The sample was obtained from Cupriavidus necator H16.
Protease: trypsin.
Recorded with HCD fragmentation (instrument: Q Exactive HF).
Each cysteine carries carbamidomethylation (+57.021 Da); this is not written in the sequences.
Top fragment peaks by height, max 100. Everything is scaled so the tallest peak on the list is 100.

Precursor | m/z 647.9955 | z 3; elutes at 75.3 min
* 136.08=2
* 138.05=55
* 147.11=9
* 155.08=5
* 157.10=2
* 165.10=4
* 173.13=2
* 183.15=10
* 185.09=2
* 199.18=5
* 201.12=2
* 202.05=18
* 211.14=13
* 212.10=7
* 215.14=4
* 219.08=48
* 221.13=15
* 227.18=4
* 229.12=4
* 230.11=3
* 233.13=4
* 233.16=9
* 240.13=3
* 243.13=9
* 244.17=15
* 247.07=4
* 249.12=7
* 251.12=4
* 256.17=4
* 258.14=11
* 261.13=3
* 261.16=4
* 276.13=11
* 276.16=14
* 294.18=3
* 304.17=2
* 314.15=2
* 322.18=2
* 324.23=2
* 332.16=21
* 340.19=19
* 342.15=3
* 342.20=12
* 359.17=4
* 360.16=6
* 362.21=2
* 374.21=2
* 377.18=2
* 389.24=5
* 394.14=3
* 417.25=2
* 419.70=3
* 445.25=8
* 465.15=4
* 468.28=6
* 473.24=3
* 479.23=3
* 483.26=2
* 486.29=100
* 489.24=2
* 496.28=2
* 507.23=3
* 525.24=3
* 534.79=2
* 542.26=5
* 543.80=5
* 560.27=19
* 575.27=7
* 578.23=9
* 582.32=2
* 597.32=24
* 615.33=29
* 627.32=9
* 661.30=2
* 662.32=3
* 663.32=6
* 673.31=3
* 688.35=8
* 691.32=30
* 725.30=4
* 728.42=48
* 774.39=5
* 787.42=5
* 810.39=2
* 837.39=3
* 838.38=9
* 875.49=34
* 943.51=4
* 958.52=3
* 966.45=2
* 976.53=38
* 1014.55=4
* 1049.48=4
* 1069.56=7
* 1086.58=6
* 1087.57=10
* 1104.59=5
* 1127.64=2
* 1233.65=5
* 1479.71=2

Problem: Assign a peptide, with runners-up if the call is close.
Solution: AM(ox)ILDMFQTFIEPLEK (confidence 0.99)

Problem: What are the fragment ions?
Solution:
mz,ion
486.29,y_4
219.08,b_2
728.42,y_6
976.53,y_8
875.49,y_7
691.32,b_6
615.33,y_5
597.32,y_5-18
332.16,b_3
560.27,b_5
340.19,IEP internal
221.13,TF-28 internal
276.16,y_2
211.14,PL internal
342.20,ILD internal
258.14,y_2-18
276.13,FQ internal
1087.57,y_9-17
183.15,PL-28 internal
627.32,b_6-64
838.38,b_7
147.11,y_1
243.13,IE internal
233.16,FI-28 internal
445.25,b_4
249.12,TF internal
212.10,QT-18 internal
1086.58,y_9-18
663.32,a_6
360.16,LDM internal
468.28,y_4-18
155.08,b_2-64
199.18,IL-28 internal
543.80,y_9-18^2
774.39,b_7-64
1104.59,y_9
1233.65,y_10-18
542.26,b_5-18
389.24,y_3
247.07,DM internal
359.17,FQT-18 internal
261.16,FI internal
1049.48,b_9-18
215.14,IE-28 internal
233.13,M(ox)I-28 internal
227.18,IL internal
229.12,LD internal
394.14,DMF internal
473.24,ILDM internal
230.11,QT internal
958.52,y_8-18
261.13,M(ox)I internal
507.23,LDMF internal
673.31,b_6-18
1479.71,y_12-18
374.21,M(ox)IL internal
314.15,b_3-18
377.18,FQT internal
966.45,b_8
489.24,M(ox)ILD internal
810.39,a_7
304.17,a_3
322.18,IEP-18 internal
201.12,LD-28 internal
362.21,TFI internal
417.25,a_4
496.28,b_5-64
Probably co-isolated: GVVMELEDCAFPLLAGVVITDDPK (4+), giving b_2 157.10, y_2 244.17, b_3 256.17, y_5 575.27, y_6 688.35, y_7 787.42, y_9 943.51, y_10 1014.55, y_11 1127.64